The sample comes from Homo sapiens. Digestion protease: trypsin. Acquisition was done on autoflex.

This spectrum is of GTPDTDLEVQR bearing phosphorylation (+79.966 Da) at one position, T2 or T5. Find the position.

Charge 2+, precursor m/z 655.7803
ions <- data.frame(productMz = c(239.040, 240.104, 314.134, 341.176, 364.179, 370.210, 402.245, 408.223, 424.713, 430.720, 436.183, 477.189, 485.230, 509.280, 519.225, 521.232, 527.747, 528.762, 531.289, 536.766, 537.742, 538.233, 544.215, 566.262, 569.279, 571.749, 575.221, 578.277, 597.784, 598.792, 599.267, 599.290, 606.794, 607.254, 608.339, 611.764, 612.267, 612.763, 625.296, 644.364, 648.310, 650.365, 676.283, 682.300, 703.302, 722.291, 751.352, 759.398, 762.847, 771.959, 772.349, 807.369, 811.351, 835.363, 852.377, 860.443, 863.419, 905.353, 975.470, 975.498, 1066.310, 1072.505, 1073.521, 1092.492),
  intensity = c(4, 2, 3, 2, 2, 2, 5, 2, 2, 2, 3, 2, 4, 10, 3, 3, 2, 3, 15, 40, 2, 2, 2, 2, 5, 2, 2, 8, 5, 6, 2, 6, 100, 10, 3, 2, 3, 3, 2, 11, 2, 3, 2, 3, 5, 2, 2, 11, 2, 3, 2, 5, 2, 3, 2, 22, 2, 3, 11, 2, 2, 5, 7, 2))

The ions y9++ at 536.766, y7+ at 860.443 and y8+ at 975.470 fit T2 and not T5. T2 carries the modification: GT(+79.97)PDTDLEVQR.

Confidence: 99%
Explained peaks: prec-H3PO4++ (606.794); y9++ (536.766); y7+ (860.443); y4+ (531.289); y6+ (759.398); y5+ (644.364); y8+ (975.470); y10-H3PO4++ (578.277); y3+ (402.245); b2+ (239.040); internal-PDT (314.134); b7-H3PO4+ (682.300); b8-H3PO4+ (811.351); y7++ (430.720)